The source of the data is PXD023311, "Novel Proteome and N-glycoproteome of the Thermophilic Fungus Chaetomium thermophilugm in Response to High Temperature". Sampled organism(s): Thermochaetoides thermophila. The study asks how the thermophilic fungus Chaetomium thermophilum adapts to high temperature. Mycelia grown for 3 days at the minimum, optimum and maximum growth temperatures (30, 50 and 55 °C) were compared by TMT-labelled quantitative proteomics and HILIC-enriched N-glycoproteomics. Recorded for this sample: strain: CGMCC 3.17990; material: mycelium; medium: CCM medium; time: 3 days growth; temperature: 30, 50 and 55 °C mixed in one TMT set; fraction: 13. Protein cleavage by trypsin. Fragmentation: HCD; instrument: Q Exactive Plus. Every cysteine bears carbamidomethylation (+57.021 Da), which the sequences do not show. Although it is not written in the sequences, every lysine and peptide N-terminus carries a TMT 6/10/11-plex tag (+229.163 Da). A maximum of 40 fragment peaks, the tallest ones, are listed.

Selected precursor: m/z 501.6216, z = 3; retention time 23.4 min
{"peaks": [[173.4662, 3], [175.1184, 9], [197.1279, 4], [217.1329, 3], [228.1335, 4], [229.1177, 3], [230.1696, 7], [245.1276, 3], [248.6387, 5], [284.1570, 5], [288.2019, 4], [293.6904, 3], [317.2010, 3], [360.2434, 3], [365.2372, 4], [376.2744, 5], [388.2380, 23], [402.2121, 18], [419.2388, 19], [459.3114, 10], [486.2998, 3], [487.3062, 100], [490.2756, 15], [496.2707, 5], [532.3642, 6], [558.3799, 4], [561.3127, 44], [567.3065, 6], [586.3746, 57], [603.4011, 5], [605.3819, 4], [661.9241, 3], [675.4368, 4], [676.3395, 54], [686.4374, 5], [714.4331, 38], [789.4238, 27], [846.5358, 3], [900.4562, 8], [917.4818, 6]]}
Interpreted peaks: y1+ (175.12), y3+ (419.24), y4+ (490.28), y5+ (561.31), y6+ (676.34), y7+ (789.42), y8+ (917.48), b1+ (317.20), b2+ (388.24), b3+ (487.31), b4+ (586.37), b5+ (714.43), y3-NH3+ (402.21), y8-NH3+ (900.46), a2+ (360.24), a3+ (459.31), a4+ (558.38), a5+ (686.44), int(PF-CO) (217.13), int(VQ) (228.13), int(ID) (229.12), int(PF) (245.13), tag ion (230.17)
Candidate sequences:
1. SAVVQIDAAPFR - confident, 99%
Formula: C65[13C]4H112N17[15N]O19
Calculated mass: 1501.8456 Da
Precursor mass error: -1.7 ppm
Cleavages seen: 10 of 11
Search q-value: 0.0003
Protein: 40S ribosomal protein S8 (CTHT_0005360, G0RY45)
Protein positions: 99-110
Protein's organism: Chaetomium thermophilum
Neutral mass: 1501.843 Da